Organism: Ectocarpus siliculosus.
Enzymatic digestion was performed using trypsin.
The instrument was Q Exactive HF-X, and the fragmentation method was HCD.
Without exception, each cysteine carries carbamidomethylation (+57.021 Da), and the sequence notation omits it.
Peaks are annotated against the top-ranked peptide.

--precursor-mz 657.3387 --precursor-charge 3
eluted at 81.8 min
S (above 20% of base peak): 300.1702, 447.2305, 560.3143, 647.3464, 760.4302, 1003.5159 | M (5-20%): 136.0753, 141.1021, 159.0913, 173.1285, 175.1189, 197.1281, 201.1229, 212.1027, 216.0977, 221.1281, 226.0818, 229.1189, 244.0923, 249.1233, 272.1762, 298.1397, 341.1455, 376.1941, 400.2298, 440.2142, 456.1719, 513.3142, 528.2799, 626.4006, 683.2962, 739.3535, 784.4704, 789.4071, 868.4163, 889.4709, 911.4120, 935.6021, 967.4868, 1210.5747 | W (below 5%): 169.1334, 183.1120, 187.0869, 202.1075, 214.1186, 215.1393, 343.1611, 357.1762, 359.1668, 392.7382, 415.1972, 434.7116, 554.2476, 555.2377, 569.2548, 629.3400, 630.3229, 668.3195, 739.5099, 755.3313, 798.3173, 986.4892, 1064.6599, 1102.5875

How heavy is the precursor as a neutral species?
Using (m/z − 1.00728) × 3, the mass is 1968.994 Da.

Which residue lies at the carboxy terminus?
R, arginine.

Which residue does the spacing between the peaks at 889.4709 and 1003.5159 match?
A residue mass of 114.0429, that of asparagine (N), matches the observed gap of 114.0450.

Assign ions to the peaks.
ion	m/z
y(1)	175.1189
y(3)	376.1941
y(4)	447.2305
y(5)	560.3143
y(6)	647.3464
y(7)	760.4302
y(8)	889.4709
y(9)	1003.5159
y(10)	1102.5875
b(2)	300.1702
b(4)	528.2799
b(7)	868.4163
b(8)	967.4868
b(10)	1210.5747
y(3)-NH3	359.1668
y(6)-H2O	629.3400
y(6)-NH3	630.3229
y(9)-NH3	986.4892
a(2)	272.1762
IS-CO internal	173.1285
IS-H2O internal	183.1120
IS internal	201.1229
PN internal	212.1027
VN internal	214.1186
NE-CO internal	216.0977
NE-H2O internal	226.0818
LD internal	229.1189
NE internal	244.0923
PNE internal	341.1455
NEV internal	343.1611
NEI internal	357.1762
WLD internal	415.1972
LDPN internal	440.2142
DPNE internal	456.1719
PNEVNE internal	683.2962
imm W	159.0913

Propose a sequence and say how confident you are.
* IWLDPNEVNEISLANSR (confident)
Probable co-eluting peptide: TFEPVLLLGPAR (2+, m/z 656.89): b(2) 249.1233, y(4) 400.2298, y(5) 513.3142, y(6) 626.4006, y(9) 935.6021